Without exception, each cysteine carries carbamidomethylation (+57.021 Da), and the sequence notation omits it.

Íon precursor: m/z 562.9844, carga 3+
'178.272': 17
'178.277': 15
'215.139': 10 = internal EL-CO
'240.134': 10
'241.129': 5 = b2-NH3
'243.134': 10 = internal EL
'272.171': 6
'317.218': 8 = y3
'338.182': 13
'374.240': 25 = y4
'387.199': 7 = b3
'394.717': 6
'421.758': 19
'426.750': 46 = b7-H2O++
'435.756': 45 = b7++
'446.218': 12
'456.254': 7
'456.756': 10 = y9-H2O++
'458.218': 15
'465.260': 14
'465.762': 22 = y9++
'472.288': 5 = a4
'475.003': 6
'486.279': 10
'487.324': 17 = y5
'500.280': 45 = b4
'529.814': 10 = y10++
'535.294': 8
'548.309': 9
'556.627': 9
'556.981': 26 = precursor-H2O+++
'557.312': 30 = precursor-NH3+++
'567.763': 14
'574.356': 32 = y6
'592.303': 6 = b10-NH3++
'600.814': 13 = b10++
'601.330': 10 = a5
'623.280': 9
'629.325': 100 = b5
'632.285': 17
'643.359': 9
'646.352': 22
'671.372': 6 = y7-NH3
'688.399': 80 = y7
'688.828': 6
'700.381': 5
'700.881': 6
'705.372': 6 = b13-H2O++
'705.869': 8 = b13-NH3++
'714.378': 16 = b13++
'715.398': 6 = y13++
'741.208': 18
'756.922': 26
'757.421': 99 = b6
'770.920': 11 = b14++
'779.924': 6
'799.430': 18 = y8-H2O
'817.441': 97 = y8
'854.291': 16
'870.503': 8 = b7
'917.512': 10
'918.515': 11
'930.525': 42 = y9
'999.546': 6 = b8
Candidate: TRELEKLENSLGGIK
P(correct): 99%
Mods: none; Intensity explained: 72%; Bond coverage: 13 of 14; Precursor neutral mass: 1685.931 Da

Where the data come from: Digestion enzyme: trypsin. The measurements were made on Orbitrap Fusion Lumos.